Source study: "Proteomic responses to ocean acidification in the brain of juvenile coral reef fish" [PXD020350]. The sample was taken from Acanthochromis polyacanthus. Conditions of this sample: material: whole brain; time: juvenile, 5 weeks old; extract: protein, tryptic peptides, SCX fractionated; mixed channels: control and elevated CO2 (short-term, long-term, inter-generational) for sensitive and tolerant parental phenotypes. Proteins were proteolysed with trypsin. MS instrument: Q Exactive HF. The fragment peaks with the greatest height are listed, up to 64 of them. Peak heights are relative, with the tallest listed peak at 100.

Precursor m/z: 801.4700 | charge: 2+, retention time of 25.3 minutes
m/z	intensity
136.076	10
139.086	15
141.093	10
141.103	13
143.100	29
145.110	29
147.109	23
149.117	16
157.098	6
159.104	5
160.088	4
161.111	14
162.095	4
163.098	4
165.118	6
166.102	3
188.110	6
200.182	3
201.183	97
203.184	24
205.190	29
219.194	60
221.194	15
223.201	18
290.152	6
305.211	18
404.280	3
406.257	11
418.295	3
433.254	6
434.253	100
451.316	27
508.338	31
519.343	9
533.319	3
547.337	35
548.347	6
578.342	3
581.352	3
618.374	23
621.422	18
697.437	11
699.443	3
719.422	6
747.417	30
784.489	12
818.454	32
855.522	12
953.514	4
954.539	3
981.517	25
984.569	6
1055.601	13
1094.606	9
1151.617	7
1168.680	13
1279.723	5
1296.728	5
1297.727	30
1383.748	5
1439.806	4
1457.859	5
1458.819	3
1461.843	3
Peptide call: (itraq8)-EIAEAYLGK(itraq8) (99%)
PTMs: an iTRAQ 8-plex tag on the N-terminus and an iTRAQ 8-plex tag on K9 | Theoretical neutral mass: 1600.9286 Da | Matched intensity: 45% | Observed mass: 1600.925 Da | Order not fixed by the main ion series: none
Marked peaks: 136.076 imm Y, 305.211 tag ion, 406.257 a_1, 434.253 b_1, 451.316 y_1, 508.338 y_2, 519.343 a_2, 547.337 b_2, 618.374 b_3, 621.422 y_3, 719.422 a_4, 747.417 b_4, 784.489 y_4, 818.454 b_5, 855.522 y_5, 981.517 b_6, 984.569 y_6, 1055.601 y_7, 1094.606 b_7, 1151.617 b_8, 1168.680 y_8